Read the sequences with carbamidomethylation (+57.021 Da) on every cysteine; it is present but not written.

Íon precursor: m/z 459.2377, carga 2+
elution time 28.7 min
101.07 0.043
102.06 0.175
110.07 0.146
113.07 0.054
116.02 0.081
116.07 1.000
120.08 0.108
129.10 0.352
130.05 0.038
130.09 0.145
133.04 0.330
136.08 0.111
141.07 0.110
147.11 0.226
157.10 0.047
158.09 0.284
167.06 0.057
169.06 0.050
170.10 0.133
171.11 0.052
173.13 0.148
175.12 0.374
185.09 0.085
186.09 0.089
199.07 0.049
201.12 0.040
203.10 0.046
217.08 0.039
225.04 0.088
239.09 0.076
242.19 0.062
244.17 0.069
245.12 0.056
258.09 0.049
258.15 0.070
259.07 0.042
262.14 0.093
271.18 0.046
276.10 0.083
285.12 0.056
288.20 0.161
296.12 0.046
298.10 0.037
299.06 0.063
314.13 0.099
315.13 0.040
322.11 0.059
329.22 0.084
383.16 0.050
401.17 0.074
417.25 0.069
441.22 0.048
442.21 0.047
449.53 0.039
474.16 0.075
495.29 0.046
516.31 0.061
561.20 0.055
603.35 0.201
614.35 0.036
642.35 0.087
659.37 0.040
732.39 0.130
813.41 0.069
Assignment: NAESVELR
Posterior probability: 0.99
Mods: none; Chemical formula: C37H64N12O15; Calculated monoisotopic mass: 916.4614 Da; Bonds covered: 6 of 7; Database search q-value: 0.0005; Protein: Thrombospondin-4 (THBS4, F7E0P3); Protein positions: 166-173; Precursor neutral mass: 916.461 Da
Peak labels: y1 = 175.12 | y2 = 288.20 | y3 = 417.25 | y4 = 516.31 | y5 = 603.35 | y6 = 732.39 | b2 = 186.09 | b3 = 315.13 | y2-17 = 271.18 | b2-17 = 169.06 | b3-17 = 298.10 | a2 = 158.09 | immonium E = 102.06

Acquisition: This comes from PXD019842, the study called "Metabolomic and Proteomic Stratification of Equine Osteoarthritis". The sample was prepared from Equus caballus. The sample: material: synovial fluid; extract: ProteoMiner depleted. Proteolytic enzyme: trypsin. MS instrument: Q Exactive.